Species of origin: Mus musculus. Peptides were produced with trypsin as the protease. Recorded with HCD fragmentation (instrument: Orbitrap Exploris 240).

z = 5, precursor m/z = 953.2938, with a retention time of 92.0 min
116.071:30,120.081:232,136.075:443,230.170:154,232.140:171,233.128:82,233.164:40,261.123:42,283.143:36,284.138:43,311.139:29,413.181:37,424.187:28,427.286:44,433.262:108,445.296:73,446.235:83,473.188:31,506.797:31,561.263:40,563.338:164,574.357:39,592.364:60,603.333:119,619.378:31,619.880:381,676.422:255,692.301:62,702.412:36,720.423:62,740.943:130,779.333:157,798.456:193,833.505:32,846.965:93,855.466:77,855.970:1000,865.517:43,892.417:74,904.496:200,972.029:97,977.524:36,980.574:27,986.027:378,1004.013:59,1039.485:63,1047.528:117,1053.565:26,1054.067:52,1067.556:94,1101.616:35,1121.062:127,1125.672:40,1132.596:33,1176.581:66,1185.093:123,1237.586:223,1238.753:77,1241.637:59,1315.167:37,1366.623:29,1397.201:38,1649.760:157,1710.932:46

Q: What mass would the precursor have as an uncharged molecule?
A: 4761.433 Da, where the mass equals 5 times (m/z − 1.00728).

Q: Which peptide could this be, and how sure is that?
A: (tmt)-K(tmt)YDFLIIEDDPYYFLQFSK(tmt)PWEPTFLSMDVDGR
P(correct): 0.99

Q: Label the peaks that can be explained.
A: 120.081 (immonium F); 136.075 (immonium Y); 230.170 (tag ion); 232.140 (y(2)); 233.128 (internal PY-CO); 261.123 (internal PY); 283.143 (internal YF-CO); 284.138 (internal PW); 311.139 (internal YF); 413.181 (internal PWE); 424.187 (internal PYY); 427.286 (internal SK(tmt)-H2O); 433.262 (b(3)++); 445.296 (internal SK(tmt)); 446.235 (y(4)); 473.188 (internal IEDD); 506.797 (b(4)++); 561.263 (y(5)); 563.338 (b(5)++); 574.357 (internal FSK(tmt)-H2O); 592.364 (internal FSK(tmt)); 619.880 (b(6)++); 676.422 (b(7)++); 692.301 (y(6)); 720.423 (internal QFSK(tmt)); 740.943 (b(8)++); 779.333 (y(7)); 798.456 (b(9)++); 846.965 (b(10)-H2O++); 855.970 (b(10)++); 865.517 (b(3)); 892.417 (y(8)); 904.496 (b(11)++); 986.027 (b(12)++); 1004.013 (y(15)++); 1039.485 (y(9)); 1047.528 (y(16)++); 1067.556 (b(13)++); 1121.062 (y(17)++); 1125.672 (b(5)); 1176.581 (y(18)-NH3++); 1185.093 (y(18)++); 1237.586 (y(11)); 1238.753 (b(6)); 1241.637 (y(19)++); 1315.167 (y(20)++); 1366.623 (y(12)); 1649.760 (y(14)); 1710.932 (b(10))

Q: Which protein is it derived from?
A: Kynurenine/alpha-aminoadipate aminotransferase, mitochondrial (Aadat, Q9WVM8), residues 222 to 254.

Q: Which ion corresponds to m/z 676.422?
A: The signal at m/z 676.422 corresponds to b(7)++, namely the first 7 residues (KYDFLII), charge 2+.